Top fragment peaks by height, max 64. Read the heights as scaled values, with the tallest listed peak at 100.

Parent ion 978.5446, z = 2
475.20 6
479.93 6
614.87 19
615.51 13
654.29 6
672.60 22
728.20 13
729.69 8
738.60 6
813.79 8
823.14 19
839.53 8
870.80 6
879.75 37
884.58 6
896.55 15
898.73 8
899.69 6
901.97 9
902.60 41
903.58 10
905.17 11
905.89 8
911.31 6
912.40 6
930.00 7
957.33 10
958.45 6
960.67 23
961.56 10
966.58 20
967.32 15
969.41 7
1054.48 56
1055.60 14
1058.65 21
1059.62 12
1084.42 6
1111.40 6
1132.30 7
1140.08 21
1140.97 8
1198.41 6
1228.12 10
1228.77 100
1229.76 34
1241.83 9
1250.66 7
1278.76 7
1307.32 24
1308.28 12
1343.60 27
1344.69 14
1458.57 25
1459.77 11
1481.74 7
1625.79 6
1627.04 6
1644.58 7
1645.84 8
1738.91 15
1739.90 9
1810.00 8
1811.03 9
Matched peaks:
- y5, 475.20
- y10, 902.60
- y11, 1058.65
- y13, 1228.77
- y13^2, 614.87
- y14, 1343.60
- y14^2, 672.60
- y15, 1458.57
- y15^2, 729.69
- y17^2, 823.14
- y18^2, 879.75
- b7, 728.20
- b10, 1054.48
- b15, 1481.74
- b17, 1625.79
- b18, 1738.91
- b19, 1810.00
- y10-H2O, 884.58
- precursor-H2O^2, 969.41
- y10 isotope, 903.58
- b10 isotope, 1055.60
- y11 isotope, 1059.62
- y13 isotope, 1229.76
- y14 isotope, 1344.69
- y15 isotope, 1459.77
- b18 isotope, 1739.90
- b19 isotope, 1811.03
Sequences that fit: {"VVISVDDGIRPGTTASGLAK": "99%"}
Modifications: none
Chemical formula: C84H146N24O29
Calculated mass: 1955.0688 Da
Precursor error: +3.0 ppm
Intensity explained: 61%
Cleavages seen: 11 of 19
Precursor neutral mass: 1955.075 Da
Order not shown by the fragments: S4-V5, G8-I9, P11-A15, S16-G17

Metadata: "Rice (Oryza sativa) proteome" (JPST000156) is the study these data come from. This sample is of Oryza sativa origin. Conditions of this sample: material: undifferentiated cultured cells; extract: tryptic digest; fraction: IEF fraction 4. Proteins were subjected to digestion with trypsin. Spectra from LTQ Orbitrap. Fragment masses are of low resolution, good to about 0.5 m/z.